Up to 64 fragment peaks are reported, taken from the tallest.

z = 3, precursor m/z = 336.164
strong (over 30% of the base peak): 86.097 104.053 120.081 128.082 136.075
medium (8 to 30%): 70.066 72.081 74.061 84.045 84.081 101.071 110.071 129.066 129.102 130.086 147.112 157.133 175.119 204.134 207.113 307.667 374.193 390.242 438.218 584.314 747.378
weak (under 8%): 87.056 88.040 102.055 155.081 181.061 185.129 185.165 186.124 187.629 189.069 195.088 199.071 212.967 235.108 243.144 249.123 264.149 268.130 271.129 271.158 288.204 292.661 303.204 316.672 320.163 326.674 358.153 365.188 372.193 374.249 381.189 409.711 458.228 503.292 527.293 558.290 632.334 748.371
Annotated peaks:
104.05: imm. M
136.08: imm. Y
101.07: int. GA-28
84.08: imm. K-17
374.19: y7^2
129.10: y1-18
584.31: y6
72.08: imm. V
147.11: y1
129.07: int. GA
204.13: y2
110.07: imm. H
130.09: y1-17
747.38: y7
438.22: y9^2
74.06: y1^2
207.11: int. AY-28
292.66: y6^2
409.71: y8^2
235.11: int. AY
527.29: y5
264.15: y5^2
189.07: b2
186.12: y2-18
381.19: int. GHSV
365.19: y7-18^2
195.09: int. GH
303.20: y3
358.15: int. YGH
Ranked matches:
  MGAYGHSVGK	0.99
PTMs: none
Chemical formula: C43H67N13O13S
Theoretical neutral mass: 1005.4702 Da
Explained intensity: 60%
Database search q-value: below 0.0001
Source protein: Kynureninase (KYNU, A0A3Q1MGN6)

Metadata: Sample: Bos taurus. Sample conditions: strain: German Holstein; material: kidney cortex and medulla; medium: total mixed ration, 15% crude protein. The protease here was trypsin. Analysis was carried out on Q Exactive HF.